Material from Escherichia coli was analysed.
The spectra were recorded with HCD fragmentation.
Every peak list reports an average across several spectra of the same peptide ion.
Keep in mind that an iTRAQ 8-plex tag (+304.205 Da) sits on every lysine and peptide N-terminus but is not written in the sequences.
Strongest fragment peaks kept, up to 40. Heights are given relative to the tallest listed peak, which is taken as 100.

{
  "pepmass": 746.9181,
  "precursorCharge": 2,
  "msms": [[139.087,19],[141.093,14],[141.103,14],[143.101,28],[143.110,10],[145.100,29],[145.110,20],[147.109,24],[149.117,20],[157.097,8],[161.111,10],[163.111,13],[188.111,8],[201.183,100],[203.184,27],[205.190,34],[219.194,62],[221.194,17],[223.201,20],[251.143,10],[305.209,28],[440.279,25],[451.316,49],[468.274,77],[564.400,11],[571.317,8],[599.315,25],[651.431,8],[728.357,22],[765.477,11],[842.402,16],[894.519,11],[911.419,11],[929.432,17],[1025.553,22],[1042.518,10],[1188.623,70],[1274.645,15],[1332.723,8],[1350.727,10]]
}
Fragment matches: 305.209: cleaved tag, 440.279: a1, 451.316: y1, 468.274: b1, 564.400: y2, 571.317: a2, 599.315: b2, 651.431: y3, 728.357: b3, 765.477: y4, 842.402: b4, 894.519: y5, 911.419: b5-H2O, 929.432: b5, 1025.553: y6, 1042.518: b6
Possible peptides:
1. YMENSLK - almost certain
Share of listed intensity explained: 37% | Backbone bonds with an ion: 6 of 6 | From protein: FKBP-type peptidyl-prolyl cis-trans isomerase FkpA (fkpA, P45523) | Protein positions: 59-65 | Taxon: Escherichia coli